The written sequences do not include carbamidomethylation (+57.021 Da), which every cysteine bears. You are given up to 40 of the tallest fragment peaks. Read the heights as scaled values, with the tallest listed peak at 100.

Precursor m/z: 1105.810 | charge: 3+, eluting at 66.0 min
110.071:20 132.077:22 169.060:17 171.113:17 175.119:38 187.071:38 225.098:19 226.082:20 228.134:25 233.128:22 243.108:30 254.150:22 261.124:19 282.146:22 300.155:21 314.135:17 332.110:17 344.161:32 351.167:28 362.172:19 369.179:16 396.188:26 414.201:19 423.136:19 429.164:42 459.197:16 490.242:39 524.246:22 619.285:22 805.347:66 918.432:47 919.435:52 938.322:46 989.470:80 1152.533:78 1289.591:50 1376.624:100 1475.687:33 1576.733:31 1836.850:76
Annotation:
y1 +R: 175.12
y3 +WE: 490.24
y4 +E: 619.29
y6 +GE: 805.35
y7 +I: 918.43
y8 +A: 989.47
y9 +Y: 1152.53
y10 +H: 1289.59
y11 +S: 1376.62
y12 +V: 1475.69
y13 +T: 1576.73
y15 +PY: 1836.85
b2 +EG: 187.07
b3 +L: 300.16
b4 +N: 414.20
b2-H2O: 169.06
b3-H2O: 282.15
b4-H2O: 396.19
b5-H2O: 524.25
internal GL: 171.11
internal SH: 225.10
internal LN: 228.13
internal PY-CO: 233.13
internal NQ: 243.11
internal PY: 261.12
internal PTD: 314.14
internal TDD: 332.11
internal PYT-H2O: 344.16
internal PYT: 362.17
internal CFD: 423.14
internal PTDD: 429.16
internal SHYA: 459.20
imm H: 110.07
y7 iso1: 919.44
Assignment: EGLNQPTDDSCFDPYTVSHYAIGEEWER (0.99)
Modifications: only the fixed ones
Monoisotopic mass: 3314.4099 Da
Cleavages seen: 15 of 27
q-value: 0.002
Protein match: Fibronectin (Fn1, P11276)
Protein positions: 2286-2313
Taxon: Mus musculus
Cleavage: one end was not made by the enzyme
Stretches of unproven order: E1-G2, Q5-D13, P14-Y15, G23-E24, W26-E27

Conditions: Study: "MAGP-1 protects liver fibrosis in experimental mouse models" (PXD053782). Source organism: Mus musculus. Liver decellularized with NaCl then SDS and acetone wash; reduced, alkylated, PNGase F deglycosylated, digested with Lys-C and trypsin, C18 desalted; nanoLC on C18 column, Orbitrap Eclipse with FAIMS, label-free DDA with HCD. The sample: material: liver extracellular matrix scaffold; genotype: wild type (Mfap2+/+ littermate); treatment: carbon tetrachloride (CCl4) injection; time: 8 weeks of CCl4; extract: decellularized insoluble matrix, in-solution digest. Digestion protease: trypsin. Peptides were fragmented with HCD.